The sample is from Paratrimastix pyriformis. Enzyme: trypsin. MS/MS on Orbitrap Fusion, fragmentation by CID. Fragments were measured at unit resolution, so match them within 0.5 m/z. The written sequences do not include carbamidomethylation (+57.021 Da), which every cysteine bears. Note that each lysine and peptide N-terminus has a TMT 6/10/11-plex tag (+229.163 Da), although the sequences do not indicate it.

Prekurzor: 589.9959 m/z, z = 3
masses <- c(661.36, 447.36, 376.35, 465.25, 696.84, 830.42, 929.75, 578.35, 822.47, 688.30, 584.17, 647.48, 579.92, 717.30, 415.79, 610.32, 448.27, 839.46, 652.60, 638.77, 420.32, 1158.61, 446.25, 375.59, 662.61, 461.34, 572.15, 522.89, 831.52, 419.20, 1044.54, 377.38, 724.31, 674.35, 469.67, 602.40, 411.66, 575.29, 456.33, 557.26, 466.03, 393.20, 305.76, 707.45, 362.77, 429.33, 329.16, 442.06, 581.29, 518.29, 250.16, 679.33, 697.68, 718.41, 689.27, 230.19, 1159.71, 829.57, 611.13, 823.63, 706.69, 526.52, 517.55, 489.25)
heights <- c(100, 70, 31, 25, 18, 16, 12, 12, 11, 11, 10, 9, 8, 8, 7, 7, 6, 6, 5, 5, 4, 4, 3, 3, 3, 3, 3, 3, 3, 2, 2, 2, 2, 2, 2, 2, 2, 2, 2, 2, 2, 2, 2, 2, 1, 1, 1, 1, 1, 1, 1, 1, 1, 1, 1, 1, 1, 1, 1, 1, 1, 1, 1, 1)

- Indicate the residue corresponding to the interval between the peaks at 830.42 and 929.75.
  The peaks are 99.33 apart, matching valine (V) with residue mass 99.07.

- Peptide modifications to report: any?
  No reportable modification.

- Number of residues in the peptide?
  Residues: 11.

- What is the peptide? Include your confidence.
    QMLDLVDNYAK | secure, 99%

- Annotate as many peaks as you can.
  y1 at 376.35; y1 iso1 at 377.38; b5^2 at 415.79; y5^2 at 420.32; y2 at 447.36; y2 iso1 at 448.27; b6^2 at 465.25; y6^2 at 469.67; b7^2 at 522.89; b8^2 at 579.92; y3 at 610.32; y3 iso1 at 611.13; b9^2 at 661.36; b10-H2O^2 or b10-NH3^2 at 688.30; b10^2 or y10-H2O^2 at 696.84; b4 at 717.30; b4 iso1 at 718.41; y4 at 724.31; y5-NH3 at 822.47; y5-NH3 iso1 at 823.63; b5 at 830.42; b5 iso1 at 831.52; y5 at 839.46; b6 at 929.75; b7 at 1044.54; b8 at 1158.61; b8 iso1 at 1159.71